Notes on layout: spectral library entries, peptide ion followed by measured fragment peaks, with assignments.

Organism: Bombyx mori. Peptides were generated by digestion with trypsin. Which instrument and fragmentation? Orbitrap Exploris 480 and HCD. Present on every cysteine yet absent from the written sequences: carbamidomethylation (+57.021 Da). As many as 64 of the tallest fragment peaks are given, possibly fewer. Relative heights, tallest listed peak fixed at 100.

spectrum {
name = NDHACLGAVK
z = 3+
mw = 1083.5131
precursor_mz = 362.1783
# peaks
115.087 7
116.017 33
120.081 19
129.066 8
129.102 76 y1-H2O
130.086 51 y1-NH3
133.043 14 immonium C(cam)
136.076 36
143.119 8
145.097 82
147.113 97 y1
150.988 18
157.134 42
158.093 11
171.114 7
173.092 34
175.119 33
185.128 14
186.125 10
203.103 10
204.134 39
228.171 6 y2-H2O
231.098 7
242.150 8 internal-LGA
246.182 43 y2
253.094 14
266.150 16
288.134 6
308.099 11
317.219 17 y3
319.161 11
333.085 15
334.116 7
344.015 6
349.127 8 b3-H2O
349.226 7
367.137 11 b3
374.240 100 y4
376.183 22
379.135 17
391.202 7
393.226 7
396.164 10
404.120 15
421.146 19 b4-NH3
438.175 16 b4
473.219 6
480.259 29
487.327 13 y5
490.235 13
491.232 18
494.145 13
494.316 9
522.142 10
536.155 8
539.164 26
539.248 36
551.295 75
564.149 16
598.201 13 b5
610.283 36
622.337 18
647.354 6 y6
718.396 8 y7
}
Chance of being right: 0.99

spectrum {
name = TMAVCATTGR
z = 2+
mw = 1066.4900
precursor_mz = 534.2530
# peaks
112.087 2 immonium R-NH3
120.081 5
129.102 59
130.086 35
133.043 3 immonium C(cam)
136.076 14
143.118 5
145.097 17
147.113 100
147.124 2
157.097 27
158.090 2 y1-NH3
171.113 2
173.092 14
175.119 11 y1
183.149 2
189.088 2
203.085 2
205.101 32 a2
207.113 3
226.119 2
232.140 2 y2
233.096 25 b2
235.107 2
242.186 9
244.130 4
246.124 4
247.103 7
258.145 2
260.197 35
262.141 4
272.135 2
273.121 2
274.119 8
304.133 16 b3
312.130 3
329.156 4
360.199 2
387.202 2
388.207 6
406.214 2
419.233 3
423.258 3
434.239 5 y4
476.268 2
490.237 10
499.227 3
500.213 2
505.273 10 y5
516.253 9
517.237 11
590.317 3
592.289 2
648.279 2 y6-NH3
661.358 6
662.351 2
665.304 33 y6
688.364 2
764.374 17 y7
824.417 5
835.411 36 y8
856.497 2
895.456 6
966.461 2
}
Chance of being right: 0.99

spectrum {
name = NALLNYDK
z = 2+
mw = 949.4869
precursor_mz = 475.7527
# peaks
101.071 10
102.055 5
110.071 17
113.071 8
116.071 100
120.081 19
123.989 5
129.066 5
129.102 26 y1-H2O
130.087 15 y1-NH3
136.076 26 immonium Y
141.066 18
141.102 10
147.113 26 y1
157.098 5
157.134 7
158.093 53 a2
169.098 5
169.134 18
173.129 12
175.119 18
182.081 6
186.088 25 b2
187.144 5
192.015 6
192.999 5
197.129 27
199.181 6
210.026 46
217.134 7
226.119 7
227.103 27
228.135 11
237.124 6
240.134 7
245.128 5
250.119 5
262.139 18 y2
265.118 8
278.114 6
280.166 8
294.183 5
296.197 10
298.177 15
299.172 9 b3
341.222 6 internal-LLN
379.236 6
397.248 12
425.203 20 y3
522.220 6 y4-NH3
539.246 24 y4
542.142 5
571.300 5
600.323 5
627.255 5
635.300 8 y5-NH3
652.331 33 y5
709.269 5
718.367 8
726.304 11
738.263 6
765.416 18 y6
782.368 7
846.439 7
}
Chance of being right: 0.99

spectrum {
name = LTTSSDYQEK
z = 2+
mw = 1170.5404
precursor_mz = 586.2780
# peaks
125.108 12
129.102 23 y1-H2O
130.086 26 y1-NH3
131.118 21
133.043 10
136.076 11 immonium Y
141.102 10
142.123 45
147.113 29 y1
152.107 22
161.092 14 internal-TS-CO
167.093 13
169.134 15
171.076 8 internal-TS-H2O
175.123 12
185.092 12
187.144 99 a2
189.087 11 internal-TS
197.128 36 b2-H2O
204.134 15
209.139 11
215.139 50 b2
225.125 8
228.135 11
237.136 12
258.109 9 internal-QE
258.146 13 y2-H2O
276.155 16 y2
286.140 10
292.129 11 internal-YQ
298.176 14 b3-H2O
307.144 17
364.164 15
379.209 20
386.203 12 y3-H2O
387.187 19 y3-NH3
390.106 8
392.103 22
404.214 16 y3
408.192 12
409.130 16
437.124 15
464.736 8
465.236 34
466.217 10
511.724 41
520.264 11
520.756 13
522.226 11
567.277 41 y4
588.313 11
675.318 11
676.323 11
682.301 21 y5
693.347 10
734.388 17
769.337 49 y6
773.425 12
792.413 13
856.369 71 y7
928.464 8
929.467 23
957.417 100 y8
1058.464 35 y9
}
Chance of being right: 0.99